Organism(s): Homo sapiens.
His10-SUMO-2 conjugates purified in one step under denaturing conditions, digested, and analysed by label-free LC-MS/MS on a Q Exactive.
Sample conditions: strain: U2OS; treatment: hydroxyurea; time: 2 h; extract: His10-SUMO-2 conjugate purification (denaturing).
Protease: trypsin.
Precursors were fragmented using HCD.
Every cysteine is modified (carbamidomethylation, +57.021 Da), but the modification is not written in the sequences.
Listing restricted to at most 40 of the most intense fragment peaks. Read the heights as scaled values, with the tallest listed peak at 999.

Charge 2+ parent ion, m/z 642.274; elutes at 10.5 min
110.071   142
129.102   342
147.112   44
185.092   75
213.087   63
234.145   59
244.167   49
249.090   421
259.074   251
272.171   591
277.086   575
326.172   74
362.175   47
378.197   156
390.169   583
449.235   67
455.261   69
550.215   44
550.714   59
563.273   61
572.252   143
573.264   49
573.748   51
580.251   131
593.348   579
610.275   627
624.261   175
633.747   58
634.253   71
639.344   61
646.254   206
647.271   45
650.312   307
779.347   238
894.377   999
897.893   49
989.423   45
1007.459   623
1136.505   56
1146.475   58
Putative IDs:
1) M[+15.9949]EIDESNAGSSK, 0.99
Bond coverage: 10 of 11
Source protein: Zinc fingers and homeoboxes protein 1 (ZHX1, Q9UKY1)
Position in protein: 630-641
Species: Homo sapiens
Precursor neutral mass: 1282.533 Da
Order not fixed by the main ion series: G9-S10
Fragment annotation: 894.377 [y9], 610.275 [precursor-CH4SO^2], 1007.459 [y10], 390.169 [b3], 277.086 [b2], 249.090 [a2], 129.102 [y1-H2O], 650.312 [y7], 259.074 [b2-H2O], 779.347 [y8], 378.197 [y4], 326.172 [b3-CH4SO], 449.235 [y5], 213.087 [b2-CH4SO], 563.273 [y6], 234.145 [y2], 1136.505 [y11], 362.175 [a3], 147.112 [y1]